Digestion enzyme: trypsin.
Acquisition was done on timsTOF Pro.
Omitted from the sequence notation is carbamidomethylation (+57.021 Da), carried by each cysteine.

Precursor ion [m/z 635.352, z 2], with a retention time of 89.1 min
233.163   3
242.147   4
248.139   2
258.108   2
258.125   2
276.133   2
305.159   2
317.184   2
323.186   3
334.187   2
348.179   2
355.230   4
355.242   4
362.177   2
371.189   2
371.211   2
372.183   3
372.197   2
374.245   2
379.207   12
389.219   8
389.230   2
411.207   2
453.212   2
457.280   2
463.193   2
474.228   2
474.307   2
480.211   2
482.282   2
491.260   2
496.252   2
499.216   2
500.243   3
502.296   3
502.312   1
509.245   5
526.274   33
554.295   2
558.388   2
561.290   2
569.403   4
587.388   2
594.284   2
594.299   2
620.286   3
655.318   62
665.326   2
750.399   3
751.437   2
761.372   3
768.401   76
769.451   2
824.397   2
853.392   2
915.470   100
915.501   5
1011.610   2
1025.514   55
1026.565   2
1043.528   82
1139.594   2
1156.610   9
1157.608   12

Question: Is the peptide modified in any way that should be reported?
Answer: Negative.

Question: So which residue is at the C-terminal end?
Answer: R, arginine.

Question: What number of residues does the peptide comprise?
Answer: 10 residues in total.

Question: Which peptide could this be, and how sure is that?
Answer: ILQFLEFGFR
Match confidence: near certain, 99%

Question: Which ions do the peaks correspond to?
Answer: 242.147 internal LQ; 248.139 internal QF-CO; 276.133 internal QF; 305.159 y2-NH3; 355.230 b3; 362.177 y3-NH3; 379.207 y3; 389.219 internal LQF; 474.307 a4; 502.296 b4; 509.245 y4-NH3; 526.274 y4; 655.318 y5; 768.401 y6; 915.470 y7; 1025.514 y8-H2O; 1043.528 y8; 1139.594 y9-NH3; 1156.610 y9; 1157.608 y9 M+1